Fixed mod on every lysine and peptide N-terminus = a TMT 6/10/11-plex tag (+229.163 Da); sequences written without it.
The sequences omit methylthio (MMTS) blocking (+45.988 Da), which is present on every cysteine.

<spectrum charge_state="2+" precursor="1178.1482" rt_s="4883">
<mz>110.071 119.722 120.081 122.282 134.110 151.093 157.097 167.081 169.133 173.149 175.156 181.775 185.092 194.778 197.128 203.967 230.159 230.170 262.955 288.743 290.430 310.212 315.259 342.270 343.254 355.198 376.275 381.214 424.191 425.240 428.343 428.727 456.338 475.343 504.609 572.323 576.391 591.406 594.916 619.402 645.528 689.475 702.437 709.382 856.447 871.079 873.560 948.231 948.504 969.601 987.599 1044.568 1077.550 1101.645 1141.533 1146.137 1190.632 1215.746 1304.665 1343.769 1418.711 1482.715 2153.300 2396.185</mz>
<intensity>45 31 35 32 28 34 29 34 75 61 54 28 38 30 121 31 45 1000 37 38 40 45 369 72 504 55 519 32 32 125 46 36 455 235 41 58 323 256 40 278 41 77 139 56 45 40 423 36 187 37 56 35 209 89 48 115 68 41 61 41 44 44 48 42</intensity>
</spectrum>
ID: ILYMM[Oxidation]DEINNPSLTVK
How sure: 55%
Next best: ILYM[Oxidation]MDEINNPSLTVK (confidence 35%)
The site of the modification is ambiguous.
Precursor neutral mass: 2354.282 Da
Ion assignments (top candidate):
376.28	y1
475.34	y2
576.39	y3
689.48	y4
873.56	y6
987.60	y7
1101.65	y8
1343.77	y10
343.25	b1
456.34	b2
619.40	b3
1482.72	b10
948.50	b6-CH4SO
1077.55	b7-CH4SO
1190.63	b8-CH4SO
1304.67	b9-CH4SO
1418.71	b10-CH4SO
315.26	a1
428.34	a2
591.41	a3
1146.14	prec-CH4SO++
157.10	int(PS-CO)
167.08	int(PS-H2O)
185.09	int(PS)
230.17	tag ion

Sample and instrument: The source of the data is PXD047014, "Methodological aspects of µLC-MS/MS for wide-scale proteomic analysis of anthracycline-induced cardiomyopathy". Organism: Oryctolagus cuniculus. Sample conditions: strain: New Zealand White; material: left ventricular myocardium; tmt channels: daunorubicin-treated and saline control, 3 animals each. The digest was prepared with trypsin. Instrument used: Q Exactive. Fragmentation used: HCD.